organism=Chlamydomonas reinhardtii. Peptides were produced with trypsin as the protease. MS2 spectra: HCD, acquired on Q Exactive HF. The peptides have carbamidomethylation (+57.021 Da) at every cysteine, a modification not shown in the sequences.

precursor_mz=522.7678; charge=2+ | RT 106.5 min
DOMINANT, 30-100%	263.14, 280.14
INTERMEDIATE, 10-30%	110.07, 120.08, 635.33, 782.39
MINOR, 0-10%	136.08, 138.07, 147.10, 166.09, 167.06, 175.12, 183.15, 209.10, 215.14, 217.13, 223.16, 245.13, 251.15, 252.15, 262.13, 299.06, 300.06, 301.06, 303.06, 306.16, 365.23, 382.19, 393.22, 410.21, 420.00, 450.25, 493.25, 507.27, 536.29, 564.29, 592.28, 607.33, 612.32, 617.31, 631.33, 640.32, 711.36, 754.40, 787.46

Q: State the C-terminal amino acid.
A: Residue: phenylalanine (F).

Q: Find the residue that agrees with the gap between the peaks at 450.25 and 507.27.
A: The distance between the peaks is 57.02, which fits the residue mass of glycine (G), 57.02.

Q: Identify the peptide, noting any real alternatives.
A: {"AAHLGGGAFPF": 0.99}

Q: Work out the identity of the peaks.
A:
166.09 → y1
263.14 → y2
410.21 → y3
280.14 → b3
393.22 → b4
450.25 → b5
507.27 → b6
564.29 → b7
635.33 → b8
782.39 → b9
245.13 → y2-H2O
262.13 → b3-H2O
617.31 → b8-H2O
252.15 → a3
365.23 → a4
536.29 → a7
607.33 → a8
754.40 → a9
209.10 → int AH
223.16 → int HL-CO
251.15 → int HL
110.07 → H immonium
120.08 → F immonium

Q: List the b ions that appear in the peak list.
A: b3, b4, b5, b6, b7, b8 and b9.

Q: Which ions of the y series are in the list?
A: y1, y2 and y3.

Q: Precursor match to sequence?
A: The calculated m/z equals 522.7667; accordingly, the error equals +2.1 ppm.

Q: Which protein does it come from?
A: Uncharacterized protein (CHLRE_03g212305v5, A0A2K3DZW8), residues 872 to 882.